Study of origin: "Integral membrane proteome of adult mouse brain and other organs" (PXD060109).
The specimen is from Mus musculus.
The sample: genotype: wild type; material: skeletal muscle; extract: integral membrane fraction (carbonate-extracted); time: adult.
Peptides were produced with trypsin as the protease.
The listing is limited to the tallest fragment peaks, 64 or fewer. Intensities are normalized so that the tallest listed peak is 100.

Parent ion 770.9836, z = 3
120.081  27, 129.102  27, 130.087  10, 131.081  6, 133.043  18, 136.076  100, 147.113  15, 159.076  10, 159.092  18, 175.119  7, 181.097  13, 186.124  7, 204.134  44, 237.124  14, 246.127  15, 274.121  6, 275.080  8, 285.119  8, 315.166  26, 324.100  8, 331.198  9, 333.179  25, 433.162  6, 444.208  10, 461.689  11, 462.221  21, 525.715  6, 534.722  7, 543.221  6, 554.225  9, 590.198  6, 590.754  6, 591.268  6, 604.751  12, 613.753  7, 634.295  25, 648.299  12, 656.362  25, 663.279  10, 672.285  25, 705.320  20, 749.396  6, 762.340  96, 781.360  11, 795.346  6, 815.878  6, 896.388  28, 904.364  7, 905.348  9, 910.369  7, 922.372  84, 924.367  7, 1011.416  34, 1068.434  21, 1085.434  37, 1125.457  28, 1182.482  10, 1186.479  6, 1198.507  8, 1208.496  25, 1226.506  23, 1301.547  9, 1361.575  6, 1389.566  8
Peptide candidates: {"TGGRFDFDDGGTYC(cam)GGWEEGK": "99%"}
Mods: carbamidomethylation on C14 | Elemental formula: C99H135N27O36S | Calculated mass: 2309.9284 Da | Precursor error: +0.3 ppm | Explained intensity: 82% | Cleavages seen: 16 of 20 | Species: Mus musculus | Measured neutral mass: 2309.929 Da | Stretches of unproven order: T1-G2, G3-D6
Assigned peaks: 147.113 -> y1; 204.134 -> y2; 333.179 -> y3; 462.221 -> y4; 648.299 -> y5; 705.320 -> y6; 762.340 -> y7; 922.372 -> y8; 461.689 -> y8++; 1085.434 -> y9; 543.221 -> y9++; 1186.479 -> y10; 159.076 -> b2; 634.295 -> b6; 781.360 -> b7; 896.388 -> b8; 1011.416 -> b9; 1068.434 -> b10; 534.722 -> b10++; 1125.457 -> b11; 1226.506 -> b12; 613.753 -> b12++; 1389.566 -> b13; 129.102 -> y1-H2O; 130.087 -> y1-NH3; 186.124 -> y2-H2O; 315.166 -> y3-H2O; 444.208 -> y4-H2O; 904.364 -> y8-H2O; 905.348 -> y8-NH3; 525.715 -> b10-H2O++; 554.225 -> b11-H2O++; 1208.496 -> b12-H2O; 604.751 -> b12-H2O++; 131.081 -> a2; 1198.507 -> a12; 1361.575 -> a13; 275.080 -> internal-C(cam)GG; 324.100 -> internal-YC(cam); 120.081 -> Imm-F; 133.043 -> Imm-C(cam); 136.076 -> Imm-Y; 159.092 -> Imm-W